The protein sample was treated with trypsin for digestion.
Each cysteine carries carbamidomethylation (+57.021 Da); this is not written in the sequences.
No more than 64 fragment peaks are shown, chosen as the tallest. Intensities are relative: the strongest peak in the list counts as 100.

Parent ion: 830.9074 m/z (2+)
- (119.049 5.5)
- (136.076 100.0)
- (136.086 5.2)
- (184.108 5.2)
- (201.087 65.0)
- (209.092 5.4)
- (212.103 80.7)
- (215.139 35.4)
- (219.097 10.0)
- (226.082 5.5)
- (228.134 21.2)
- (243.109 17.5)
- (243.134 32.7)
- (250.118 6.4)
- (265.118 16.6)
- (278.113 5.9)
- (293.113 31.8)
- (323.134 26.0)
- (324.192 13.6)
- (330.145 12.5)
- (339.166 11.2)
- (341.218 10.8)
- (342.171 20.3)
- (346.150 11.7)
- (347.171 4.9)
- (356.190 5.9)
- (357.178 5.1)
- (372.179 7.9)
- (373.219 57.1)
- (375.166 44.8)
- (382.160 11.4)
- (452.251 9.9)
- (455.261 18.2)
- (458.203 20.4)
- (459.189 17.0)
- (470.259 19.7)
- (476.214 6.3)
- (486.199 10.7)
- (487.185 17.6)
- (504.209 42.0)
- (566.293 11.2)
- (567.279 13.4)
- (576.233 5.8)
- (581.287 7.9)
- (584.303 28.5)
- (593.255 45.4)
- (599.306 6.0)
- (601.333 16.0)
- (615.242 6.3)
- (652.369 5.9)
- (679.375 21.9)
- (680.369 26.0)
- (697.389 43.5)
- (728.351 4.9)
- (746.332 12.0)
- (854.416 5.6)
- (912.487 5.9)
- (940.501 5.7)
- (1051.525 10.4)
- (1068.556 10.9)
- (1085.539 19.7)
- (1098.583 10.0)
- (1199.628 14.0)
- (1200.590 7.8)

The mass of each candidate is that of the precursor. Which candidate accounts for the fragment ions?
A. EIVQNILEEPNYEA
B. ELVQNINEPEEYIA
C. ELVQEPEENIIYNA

(A)
Per candidate, the matched b and y ions number 8 for A, 5 for B and 3 for C.

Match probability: 0.99
Ion assignments:
| m/z | ion |
|---|---|
| 136.076 | immonium Y |
| 184.108 | PN-CO internal |
| 201.087 | y2-H2O |
| 212.103 | PN internal |
| 215.139 | a2 |
| 219.097 | y2 |
| 228.134 | VQ internal |
| 243.109 | QN internal |
| 243.134 | b2 |
| 250.118 | NY-CO internal |
| 265.118 | YE-CO internal |
| 278.113 | NY internal |
| 293.113 | YE internal |
| 324.192 | b3-H2O |
| 341.218 | IVQ internal |
| 342.171 | VQN internal |
| 356.190 | QNI internal |
| 372.179 | LEE internal |
| 375.166 | PNY internal |
| 382.160 | y3 |
| 452.251 | b4-H2O |
| 455.261 | IVQN internal |
| 470.259 | b4 |
| 504.209 | EPNY internal |
| 566.293 | b5-H2O |
| 567.279 | b5-NH3 |
| 576.233 | y5-NH3 |
| 584.303 | b5 |
| 593.255 | y5 |
| 679.375 | b6-H2O |
| 697.389 | b6 |
| 1051.525 | b9-NH3 |
| 1068.556 | b9 |